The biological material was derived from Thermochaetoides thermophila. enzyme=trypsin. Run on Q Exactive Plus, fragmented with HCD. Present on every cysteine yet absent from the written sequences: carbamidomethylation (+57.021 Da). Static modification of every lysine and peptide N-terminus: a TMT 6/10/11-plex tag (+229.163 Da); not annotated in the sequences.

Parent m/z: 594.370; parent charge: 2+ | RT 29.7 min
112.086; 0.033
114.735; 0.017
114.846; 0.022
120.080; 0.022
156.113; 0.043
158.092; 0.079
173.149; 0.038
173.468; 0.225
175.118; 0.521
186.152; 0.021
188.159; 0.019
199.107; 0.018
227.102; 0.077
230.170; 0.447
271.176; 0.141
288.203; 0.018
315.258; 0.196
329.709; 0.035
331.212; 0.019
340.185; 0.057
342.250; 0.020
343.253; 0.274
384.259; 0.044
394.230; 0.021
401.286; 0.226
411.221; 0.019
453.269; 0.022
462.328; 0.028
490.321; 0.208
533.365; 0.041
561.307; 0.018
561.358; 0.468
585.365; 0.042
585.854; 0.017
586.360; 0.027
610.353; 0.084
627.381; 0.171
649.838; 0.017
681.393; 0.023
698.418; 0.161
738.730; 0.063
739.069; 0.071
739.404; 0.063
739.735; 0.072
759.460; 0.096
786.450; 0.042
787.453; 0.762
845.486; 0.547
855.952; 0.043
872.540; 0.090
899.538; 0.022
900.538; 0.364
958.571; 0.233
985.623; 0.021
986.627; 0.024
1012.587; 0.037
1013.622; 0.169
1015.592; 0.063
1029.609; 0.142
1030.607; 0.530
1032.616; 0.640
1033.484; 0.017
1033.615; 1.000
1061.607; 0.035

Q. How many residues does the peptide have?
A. A total of 8 residues.

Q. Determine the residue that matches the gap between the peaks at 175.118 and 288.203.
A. The difference is 113.085, which corresponds to leucine or isoleucine (L/I), residue mass 113.084.

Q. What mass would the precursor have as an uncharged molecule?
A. Taking the proton mass 1.00728 off the m/z and then multiplying by 2 gives 1186.725 Da.

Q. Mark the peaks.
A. 175.12: y1+ +R, 288.20: y2+ +L, 401.29: y3+ +I, 627.38: y5+ +PE, 698.42: y6+ +A, 845.49: y7+ +F, 343.25: b1+ +L, 490.32: b2+ +F, 561.36: b3+ +A, 787.45: b5+ +PE, 900.54: b6+ +I, 1013.62: b7+ +L, 158.09: y1-NH3+, 271.18: y2-NH3+, 384.26: y3-NH3+, 610.35: y5-NH3+, 681.39: y6-NH3+, 315.26: a1+, 462.33: a2+, 533.37: a3+, 759.46: a5+, 872.54: a6+, 985.62: a7+, 585.37: precursor-H2O++, 585.85: precursor-NH3++, 199.11: internal PE-CO, 227.10: internal PE, 340.19: internal PEI, 411.22: internal APEI, 453.27: internal PEIL, 112.09: imm(R-NH3), 120.08: imm(F), 230.17: intact tag, 986.63: a7+ isotope

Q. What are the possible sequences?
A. {"LFAPEILR": "99%"}

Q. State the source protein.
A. 40S ribosomal protein S16-like protein (CTHT_0054540, G0SBR7, Chaetomium thermophilum), residues 38 to 45.

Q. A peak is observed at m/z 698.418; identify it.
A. At m/z 698.418 the ion is y6+, which denotes the last 6 residues (APEILR), charge 1+.

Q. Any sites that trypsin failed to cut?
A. Missed sites: 0.